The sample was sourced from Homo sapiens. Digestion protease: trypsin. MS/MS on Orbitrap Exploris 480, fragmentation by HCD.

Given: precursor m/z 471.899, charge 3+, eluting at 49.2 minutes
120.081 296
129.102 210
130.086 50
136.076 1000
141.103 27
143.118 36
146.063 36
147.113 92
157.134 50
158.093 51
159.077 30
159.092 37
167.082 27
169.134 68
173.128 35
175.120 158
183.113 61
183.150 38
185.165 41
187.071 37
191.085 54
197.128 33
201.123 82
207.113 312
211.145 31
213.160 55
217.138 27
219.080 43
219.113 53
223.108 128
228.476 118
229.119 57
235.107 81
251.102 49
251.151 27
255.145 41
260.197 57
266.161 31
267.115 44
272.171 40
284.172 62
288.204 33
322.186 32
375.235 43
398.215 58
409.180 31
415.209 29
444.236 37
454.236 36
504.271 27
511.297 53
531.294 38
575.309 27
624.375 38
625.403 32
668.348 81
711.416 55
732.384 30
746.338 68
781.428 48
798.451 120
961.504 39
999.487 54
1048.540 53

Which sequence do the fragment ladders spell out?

Neutral precursor mass: 1412.675 Da, from m/z 471.899 at charge 3+.

y ions in order from the C-terminus, measured from water plus a proton (19.018):
y1 147.113: +128.095 = K
y2 284.172: +137.059 = H
y3 398.215: +114.043 = N
y4 511.297: +113.082 = L/I
y5 624.375: +113.078 = L/I
y6 711.416: +87.041 = S
y7 798.451: +87.035 = S
y8 961.504: +163.053 = Y
y9 1048.540: +87.036 = S
What remains between the final y ion and the whole peptide (MH+)? 365.14 = a gap (residues unknown)

That gives (365.14 Da)SYSSLLNHK; these steps do not settle the rest. L stands for leucine or isoleucine, which have the same mass.

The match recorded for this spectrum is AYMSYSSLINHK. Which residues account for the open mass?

AYM weighs 365.141, for the gap of 365.14.
Its calculated mass is 1412.676 Da, and the precursor gives 1412.675.

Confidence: 0.99
Assignments:
136.076 → immonium Y
207.113 → a2
129.102 → y1-H2O
223.108 → internal-SY-CO
798.451 → y7
147.113 → y1
201.123 → internal-SL
235.107 → b2
284.172 → y2
183.113 → internal-SL-H2O
398.215 → y3
711.416 → y6
191.085 → internal-MS-CO
1048.540 → y9
511.297 → y4
130.086 → y1-NH3
251.102 → internal-SY
781.428 → y7-NH3
219.080 → internal-MS
961.504 → y8
624.375 → y5
173.128 → internal-SL-CO
266.161 → y2-H2O